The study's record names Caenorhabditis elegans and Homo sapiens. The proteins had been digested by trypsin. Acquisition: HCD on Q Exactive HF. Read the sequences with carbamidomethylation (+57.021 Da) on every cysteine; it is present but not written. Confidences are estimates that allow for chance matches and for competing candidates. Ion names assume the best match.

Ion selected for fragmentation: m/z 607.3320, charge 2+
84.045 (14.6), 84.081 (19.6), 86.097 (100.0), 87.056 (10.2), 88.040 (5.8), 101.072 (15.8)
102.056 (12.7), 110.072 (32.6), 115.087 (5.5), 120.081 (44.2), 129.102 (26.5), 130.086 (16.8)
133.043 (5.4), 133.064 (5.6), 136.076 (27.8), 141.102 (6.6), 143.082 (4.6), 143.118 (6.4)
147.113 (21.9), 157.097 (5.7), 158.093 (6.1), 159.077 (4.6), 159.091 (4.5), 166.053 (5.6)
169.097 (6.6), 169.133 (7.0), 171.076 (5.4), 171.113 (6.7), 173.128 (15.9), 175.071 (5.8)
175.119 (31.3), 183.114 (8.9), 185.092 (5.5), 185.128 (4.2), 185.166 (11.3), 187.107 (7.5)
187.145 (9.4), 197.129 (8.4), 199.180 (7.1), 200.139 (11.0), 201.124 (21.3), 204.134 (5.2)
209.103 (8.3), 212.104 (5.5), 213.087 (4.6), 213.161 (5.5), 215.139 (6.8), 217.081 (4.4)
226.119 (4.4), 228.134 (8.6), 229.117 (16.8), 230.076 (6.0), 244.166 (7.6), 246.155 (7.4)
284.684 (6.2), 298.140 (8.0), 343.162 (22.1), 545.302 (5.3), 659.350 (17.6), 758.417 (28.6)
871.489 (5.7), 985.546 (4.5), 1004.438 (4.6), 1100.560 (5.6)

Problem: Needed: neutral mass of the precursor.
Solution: 1212.649 Da = 2 × (m/z − 1.00728).

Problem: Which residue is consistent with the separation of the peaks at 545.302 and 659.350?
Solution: The spacing comes out at 114.048. That corresponds to asparagine (N), residue mass 114.043.

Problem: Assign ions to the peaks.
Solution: 86.097 is imm(L/I) | 175.119 is y1 | 758.417 is y7 | 343.162 is b3 | 201.124 is a2 | 659.350 is y6 | 229.117 is b2 | 84.045 is imm(E-18) | 102.056 is imm(E) | 87.056 is imm(N) | 246.155 is y2 | 158.093 is y1-17 | 88.040 is imm(D) | 871.489 is y8 | 1100.560 is y10 | 545.302 is y5 | 985.546 is y9

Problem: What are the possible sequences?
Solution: IDNIVNGLEAR
Posterior probability: 0.99

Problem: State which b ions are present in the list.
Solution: b2 and b3.

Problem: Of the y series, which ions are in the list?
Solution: y1, y2, y5, y6, y7, y8, y9 and y10.